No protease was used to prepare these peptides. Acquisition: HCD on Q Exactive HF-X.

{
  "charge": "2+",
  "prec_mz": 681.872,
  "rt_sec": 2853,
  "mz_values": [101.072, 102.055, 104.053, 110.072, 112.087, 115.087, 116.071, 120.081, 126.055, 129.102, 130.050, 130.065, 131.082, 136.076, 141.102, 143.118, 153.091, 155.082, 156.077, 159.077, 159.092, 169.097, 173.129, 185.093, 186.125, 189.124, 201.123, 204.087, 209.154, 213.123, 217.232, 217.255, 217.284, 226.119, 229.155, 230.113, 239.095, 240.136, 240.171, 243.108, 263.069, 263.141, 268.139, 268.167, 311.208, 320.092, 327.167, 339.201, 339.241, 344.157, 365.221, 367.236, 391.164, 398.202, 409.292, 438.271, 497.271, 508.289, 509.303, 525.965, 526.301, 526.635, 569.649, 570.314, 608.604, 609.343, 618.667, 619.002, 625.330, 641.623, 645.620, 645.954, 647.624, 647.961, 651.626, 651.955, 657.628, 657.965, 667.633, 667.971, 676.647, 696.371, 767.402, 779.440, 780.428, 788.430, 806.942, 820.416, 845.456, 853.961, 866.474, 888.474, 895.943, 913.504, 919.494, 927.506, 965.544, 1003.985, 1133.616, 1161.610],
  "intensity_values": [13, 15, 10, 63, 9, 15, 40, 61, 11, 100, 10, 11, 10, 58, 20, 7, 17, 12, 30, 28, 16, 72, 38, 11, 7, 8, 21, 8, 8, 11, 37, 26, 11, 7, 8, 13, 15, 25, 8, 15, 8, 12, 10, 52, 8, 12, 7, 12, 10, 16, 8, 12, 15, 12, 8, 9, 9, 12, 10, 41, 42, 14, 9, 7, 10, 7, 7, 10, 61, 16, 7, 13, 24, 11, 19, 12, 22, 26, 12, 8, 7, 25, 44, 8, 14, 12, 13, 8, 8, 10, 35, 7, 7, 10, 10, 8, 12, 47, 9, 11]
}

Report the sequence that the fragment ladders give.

At charge 2+, a precursor m/z of 681.872 gives a neutral mass of 1361.729 Da.

y series from the C-terminal end, starting value H2O + H+ (19.018):
y1 156.077: +137.059 = H
y2 243.108: +87.031 = S
y3 344.157: +101.049 = T
y 625.330: +281.173 = an unresolved gap
y 696.371: +71.041 = A
y 767.402: +71.031 = A
y 866.474: +99.072 = V
y 965.544: +99.070 = V
y 1133.616: +168.072 = tentatively A + P, order unknown
Interval from the last y ion to the full peptide (MH+): 229.12 = tentatively Q + T, order unknown

Here is the b series, read from the N-terminus and starting from a proton (1.007):
b2 159.077: +158.070 = tentatively A + S, or G + T, order unknown
b3 230.113: +71.036 = A
b4 327.167: +97.054 = P
b5 398.202: +71.035 = A
b6 497.271: +99.069 = V

These steps get as far as [gap 158.070]APAVVAA[gap 281.173]TSH, leaving the gaps open.

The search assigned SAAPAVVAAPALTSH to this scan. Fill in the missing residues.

158.070: SA, 158.069 by calculation
281.173: PAL, 281.174 by calculation
Peptide mass: 1361.730 Da (calculated).

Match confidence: firm, 99%
Labelled peaks: imm H (110.072), a2 (131.082), y1 (156.077), b2 (159.077), b3 (230.113), int AAP (240.136), y2 (243.108), int PAV (268.167), b4 (327.167), int APAV (339.201), y3 (344.157), int PAVV (367.236), b5 (398.202), int PAVVA (438.271), b6 (497.271), y6 (625.330), y7 (696.371), y8 (767.402), y9 (866.474), y10 (965.544), y12 (1133.616)